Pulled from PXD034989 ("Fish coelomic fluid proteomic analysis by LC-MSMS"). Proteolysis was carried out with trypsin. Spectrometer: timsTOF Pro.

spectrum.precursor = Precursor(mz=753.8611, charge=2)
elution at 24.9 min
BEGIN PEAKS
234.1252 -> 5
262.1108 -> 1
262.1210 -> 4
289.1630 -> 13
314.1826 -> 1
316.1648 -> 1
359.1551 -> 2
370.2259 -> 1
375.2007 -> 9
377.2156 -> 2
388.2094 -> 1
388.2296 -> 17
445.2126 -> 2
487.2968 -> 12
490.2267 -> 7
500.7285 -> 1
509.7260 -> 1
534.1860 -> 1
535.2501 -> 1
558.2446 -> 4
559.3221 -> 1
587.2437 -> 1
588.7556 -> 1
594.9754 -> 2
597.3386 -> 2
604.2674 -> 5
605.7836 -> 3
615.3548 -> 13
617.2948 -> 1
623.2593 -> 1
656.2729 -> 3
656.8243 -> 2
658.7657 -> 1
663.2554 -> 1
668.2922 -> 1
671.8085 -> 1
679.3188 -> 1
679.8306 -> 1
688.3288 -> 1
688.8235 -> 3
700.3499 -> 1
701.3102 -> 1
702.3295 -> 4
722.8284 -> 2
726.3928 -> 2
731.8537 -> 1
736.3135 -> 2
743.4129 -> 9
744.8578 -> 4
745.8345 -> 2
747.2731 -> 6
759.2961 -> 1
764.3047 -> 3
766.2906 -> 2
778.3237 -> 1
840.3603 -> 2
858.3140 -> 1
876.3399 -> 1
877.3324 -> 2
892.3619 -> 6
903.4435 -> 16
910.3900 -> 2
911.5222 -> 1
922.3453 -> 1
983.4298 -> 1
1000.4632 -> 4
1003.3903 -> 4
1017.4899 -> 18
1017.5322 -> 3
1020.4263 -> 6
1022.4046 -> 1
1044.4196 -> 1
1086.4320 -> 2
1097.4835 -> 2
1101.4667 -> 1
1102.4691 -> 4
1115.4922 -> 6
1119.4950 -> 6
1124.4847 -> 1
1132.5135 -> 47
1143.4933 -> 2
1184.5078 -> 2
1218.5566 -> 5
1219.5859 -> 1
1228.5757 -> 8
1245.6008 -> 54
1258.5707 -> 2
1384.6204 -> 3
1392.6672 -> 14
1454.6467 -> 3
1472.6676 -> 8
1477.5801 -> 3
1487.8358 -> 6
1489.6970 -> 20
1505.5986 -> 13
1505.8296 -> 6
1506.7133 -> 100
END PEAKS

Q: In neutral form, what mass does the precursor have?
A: Take the m/z, subtract 1.00728, multiply what remains by 2, and you get 1505.708 Da.

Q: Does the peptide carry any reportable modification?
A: Yes, it bears carbamidomethylation on C6.

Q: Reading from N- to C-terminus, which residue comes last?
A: R (arginine).

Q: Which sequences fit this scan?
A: NFLDNC(cam)QQVVNR
Probability correct: 0.99
Close rivals: none

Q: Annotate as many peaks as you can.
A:
234.13 → a2
262.12 → b2
289.16 → y2
375.20 → b3
388.23 → y3
487.30 → y4
490.23 → b4
500.73 → y8-17^2
558.24 → y9-17^2
587.24 → b5-17
604.27 → b5
615.35 → y5
688.33 → y11-17^2
726.39 → y6-17
743.41 → y6
744.86 → prec-18^2
747.27 → b6-17
764.30 → b6
892.36 → b7
903.44 → y7
1000.46 → y8-17
1003.39 → b8-17
1017.49 → y8
1020.43 → b8
1101.47 → b9-18
1102.47 → b9-17
1115.49 → y9-17
1119.50 → b9
1132.51 → y9
1218.56 → b10
1228.58 → y10-17
1245.60 → y10
1392.67 → y11
1506.71 → prec

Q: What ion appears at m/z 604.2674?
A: m/z 604.2674, ion b5, the first 5 residues (NFLDN), charge 1+.